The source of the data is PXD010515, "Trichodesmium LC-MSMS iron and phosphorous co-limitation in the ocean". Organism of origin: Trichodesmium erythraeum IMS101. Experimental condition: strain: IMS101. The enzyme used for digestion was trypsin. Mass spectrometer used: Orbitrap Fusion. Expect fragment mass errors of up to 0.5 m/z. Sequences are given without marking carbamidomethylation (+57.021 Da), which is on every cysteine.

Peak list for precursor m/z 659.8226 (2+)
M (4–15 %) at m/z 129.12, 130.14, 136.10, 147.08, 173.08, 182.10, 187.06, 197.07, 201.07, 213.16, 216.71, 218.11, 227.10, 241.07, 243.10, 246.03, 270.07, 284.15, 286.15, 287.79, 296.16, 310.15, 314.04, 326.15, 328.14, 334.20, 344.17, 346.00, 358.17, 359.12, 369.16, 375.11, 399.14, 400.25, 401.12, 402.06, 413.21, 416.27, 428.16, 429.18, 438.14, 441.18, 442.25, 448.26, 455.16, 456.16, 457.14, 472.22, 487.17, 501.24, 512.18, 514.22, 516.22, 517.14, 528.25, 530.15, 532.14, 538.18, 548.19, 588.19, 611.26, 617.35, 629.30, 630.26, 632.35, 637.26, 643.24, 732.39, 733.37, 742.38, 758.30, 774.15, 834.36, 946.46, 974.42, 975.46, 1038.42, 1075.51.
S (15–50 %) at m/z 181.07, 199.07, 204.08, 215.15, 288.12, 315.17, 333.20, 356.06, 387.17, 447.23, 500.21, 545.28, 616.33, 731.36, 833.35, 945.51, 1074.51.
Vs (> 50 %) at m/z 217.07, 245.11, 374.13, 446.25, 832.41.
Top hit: DEEITDAVIEGK
Probability correct: 0.99
Modifications: none | Monoisotopic mass: 1317.6300 Da | Matched intensity: 59% | Bond coverage: 10 of 11 | Source protein: Ornithine carbamoyltransferase (Tery_1323, Q116D0) | Residues: 269-280 | Species: Trichodesmium erythraeum | Order taken from the database: D1-E2
Annotated peaks:
- y_1, 147.08
- y_2, 204.08
- y_3, 333.20
- y_4, 446.25
- y_5, 545.28
- y_6, 616.33
- y_7, 731.36
- y_8, 832.41
- y_9, 945.51
- y_10, 1074.51
- b_2, 245.11
- b_3, 374.13
- b_4, 487.17
- b_5, 588.19
- y_1-H2O, 129.12
- y_2-NH3, 187.06
- y_3-H2O, 315.17
- y_5-NH3, 528.25
- b_2-H2O, 227.10
- b_3-H2O, 356.06
- a_2, 217.07
- a_3, 346.00
- b_3 13C, 375.11
- y_4 13C, 447.23
- y_6 13C, 617.35
- y_7 13C, 732.39
- y_8 13C, 833.35
- y_9 13C, 946.46
- y_10 13C, 1075.51